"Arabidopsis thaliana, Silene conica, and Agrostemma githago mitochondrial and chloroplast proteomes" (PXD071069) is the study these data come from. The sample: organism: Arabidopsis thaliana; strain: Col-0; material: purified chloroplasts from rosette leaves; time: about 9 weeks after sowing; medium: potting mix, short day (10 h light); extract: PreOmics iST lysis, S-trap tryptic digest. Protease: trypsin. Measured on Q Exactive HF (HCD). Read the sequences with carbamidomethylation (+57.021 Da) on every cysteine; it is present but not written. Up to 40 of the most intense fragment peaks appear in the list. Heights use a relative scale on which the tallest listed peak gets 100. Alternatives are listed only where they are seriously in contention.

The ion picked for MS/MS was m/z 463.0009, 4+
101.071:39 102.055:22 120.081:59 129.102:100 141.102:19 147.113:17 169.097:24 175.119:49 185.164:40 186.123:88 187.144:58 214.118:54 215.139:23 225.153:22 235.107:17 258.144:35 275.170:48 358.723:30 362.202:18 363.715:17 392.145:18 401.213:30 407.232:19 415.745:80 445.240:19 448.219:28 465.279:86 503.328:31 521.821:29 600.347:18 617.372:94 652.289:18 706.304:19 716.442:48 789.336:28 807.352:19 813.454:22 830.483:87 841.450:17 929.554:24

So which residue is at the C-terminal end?
The residue is arginine (R).

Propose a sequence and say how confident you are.
GKFDEETLVNVNSIKR, secure

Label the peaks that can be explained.
  175.119 y1
  503.328 y4
  617.372 y5
  716.442 y6
  358.723 y6^2
  830.483 y7
  415.745 y7^2
  929.554 y8
  465.279 y8^2
  521.821 y9^2
  186.123 b2
  448.219 b4
  706.304 b6
  807.352 b7
  600.347 y5-17
  813.454 y7-17
  407.232 y7-17^2
  169.097 b2-17
  789.336 b7-18
  187.144 internal TL-28
  214.118 internal VN
  215.139 internal TL
  392.145 internal FDE
  102.055 immonium E
  120.081 immonium F

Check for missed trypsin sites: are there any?
No cut occurred after K2 and K15, so the count is 2.

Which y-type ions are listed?
y1, y4, y5, y6, y7, y8 and y9.

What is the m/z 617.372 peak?
The peak at m/z 617.372 is assigned to y5, which represents the last 5 residues (NSIKR), charge 1+.

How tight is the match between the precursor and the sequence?
That is an error of +0.2 ppm, since the calculated m/z is 463.0008.